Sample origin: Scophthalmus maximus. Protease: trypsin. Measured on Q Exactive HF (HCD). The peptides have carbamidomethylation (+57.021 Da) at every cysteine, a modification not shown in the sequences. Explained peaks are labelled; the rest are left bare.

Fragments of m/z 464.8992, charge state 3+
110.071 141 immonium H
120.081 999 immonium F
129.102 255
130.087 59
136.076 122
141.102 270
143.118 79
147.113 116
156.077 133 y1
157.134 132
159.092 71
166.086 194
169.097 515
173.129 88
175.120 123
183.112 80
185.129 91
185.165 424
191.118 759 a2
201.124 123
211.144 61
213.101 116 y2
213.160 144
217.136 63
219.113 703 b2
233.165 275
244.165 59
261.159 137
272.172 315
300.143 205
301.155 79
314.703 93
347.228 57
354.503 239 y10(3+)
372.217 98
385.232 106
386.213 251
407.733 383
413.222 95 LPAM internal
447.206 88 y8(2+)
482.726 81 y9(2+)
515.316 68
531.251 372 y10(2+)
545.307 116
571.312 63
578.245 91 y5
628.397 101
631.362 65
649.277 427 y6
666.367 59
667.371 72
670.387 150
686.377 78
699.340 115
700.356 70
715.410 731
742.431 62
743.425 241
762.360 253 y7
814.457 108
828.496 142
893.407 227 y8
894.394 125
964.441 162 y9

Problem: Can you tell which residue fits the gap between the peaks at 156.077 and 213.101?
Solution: The peaks are 57.024 apart, matching glycine (G) with residue mass 57.021.

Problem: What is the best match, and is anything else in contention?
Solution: AFLPAMIANNHGH
Conf.: high, 99%